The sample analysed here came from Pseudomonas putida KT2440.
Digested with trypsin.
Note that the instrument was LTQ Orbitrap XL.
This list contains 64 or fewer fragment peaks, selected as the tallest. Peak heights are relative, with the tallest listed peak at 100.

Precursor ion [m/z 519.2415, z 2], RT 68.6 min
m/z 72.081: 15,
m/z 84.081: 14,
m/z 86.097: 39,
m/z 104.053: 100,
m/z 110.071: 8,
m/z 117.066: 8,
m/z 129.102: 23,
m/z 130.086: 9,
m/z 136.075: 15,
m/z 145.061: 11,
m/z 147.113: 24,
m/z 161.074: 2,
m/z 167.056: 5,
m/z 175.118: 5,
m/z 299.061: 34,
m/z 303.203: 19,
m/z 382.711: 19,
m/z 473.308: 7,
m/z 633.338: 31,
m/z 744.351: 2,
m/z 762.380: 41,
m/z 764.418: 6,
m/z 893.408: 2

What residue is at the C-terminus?
Lysine, i.e. K.

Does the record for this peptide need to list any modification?
Yes: carbamidomethylation on C5.

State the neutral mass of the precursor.
1036.468 Da; that is (m/z − 1.00728) times 2.

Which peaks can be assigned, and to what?
y1 +K	147.11
y3 +GV	303.20
y5 +GI	473.31
y6 +C[Carbamidomethyl]	633.34
y7 +E	762.38
b2 +SG	145.06
y1-H2O	129.10
y1-NH3	130.09
a2	117.07
imm V	72.08
imm K-NH3	84.08
imm L/I	86.10
imm M	104.05

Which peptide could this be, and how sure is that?
SGMEC[Carbamidomethyl]GIGVK
Confidence: 0.95

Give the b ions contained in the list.
b2.

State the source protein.
Translation initiation factor IF-2 (infB, Q88DV7), residues 814 to 823.

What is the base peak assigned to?
At m/z 104.053 the ion is imm M, which denotes the immonium ion of methionine.